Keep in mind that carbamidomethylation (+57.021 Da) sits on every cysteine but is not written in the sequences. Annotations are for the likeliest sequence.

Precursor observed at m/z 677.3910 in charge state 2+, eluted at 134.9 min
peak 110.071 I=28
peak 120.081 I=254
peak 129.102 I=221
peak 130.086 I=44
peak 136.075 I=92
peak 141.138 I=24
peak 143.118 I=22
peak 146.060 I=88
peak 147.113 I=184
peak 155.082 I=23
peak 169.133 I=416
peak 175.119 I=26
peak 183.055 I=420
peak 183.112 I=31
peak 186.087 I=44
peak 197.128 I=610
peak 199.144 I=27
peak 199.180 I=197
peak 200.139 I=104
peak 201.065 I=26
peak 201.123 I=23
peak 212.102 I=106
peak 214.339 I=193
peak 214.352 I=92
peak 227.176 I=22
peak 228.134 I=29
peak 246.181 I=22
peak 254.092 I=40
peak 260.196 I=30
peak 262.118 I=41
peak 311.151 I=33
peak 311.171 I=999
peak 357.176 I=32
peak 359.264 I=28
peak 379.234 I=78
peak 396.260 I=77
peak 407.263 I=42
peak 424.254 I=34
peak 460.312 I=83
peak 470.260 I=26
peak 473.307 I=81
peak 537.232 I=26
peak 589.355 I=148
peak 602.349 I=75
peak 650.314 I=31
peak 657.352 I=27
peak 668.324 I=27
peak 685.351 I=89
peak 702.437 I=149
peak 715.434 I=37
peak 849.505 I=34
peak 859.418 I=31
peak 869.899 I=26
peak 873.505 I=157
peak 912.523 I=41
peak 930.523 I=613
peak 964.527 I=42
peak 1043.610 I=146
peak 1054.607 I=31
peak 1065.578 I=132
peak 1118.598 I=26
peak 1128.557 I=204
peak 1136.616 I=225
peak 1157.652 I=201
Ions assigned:
147.113,y1 +K
246.181,y2 +V
359.264,y3 +I
473.307,y4 +N
602.349,y5 +E
715.434,y6 +I
873.505,y8 +GT
930.523,y9 +G
1043.610,y10 +I
1157.652,y11 +N
197.128,b2 +[Delta:H(2)C(2)]-VA
311.171,b3 +N
424.254,b4 +I
129.102,y1-H2O
130.086,y1-NH3
169.133,a2
396.260,a4
186.087,internal AN
200.139,internal NI-CO
228.134,internal NI
357.176,internal IEN
470.260,internal IENI
Rank 1: [Delta:H(2)C(2)]-VANIGGTIENIVK (0.85)
Modifications: an acetaldehyde adduct on the N-terminus | Monoisotopic mass: 1352.7664 Da | Mass error: +0.8 ppm | Share of listed intensity explained: 56% | Bonds covered: 10 of 12 | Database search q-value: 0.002 | Observed mass: 1352.767 Da

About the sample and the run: organism=Nautilia sp. PV-1. Sample conditions: strain: PV-1; material: cells; genome: NZ_CP026530. The digesting enzyme was trypsin. Instrument | Q Exactive HF.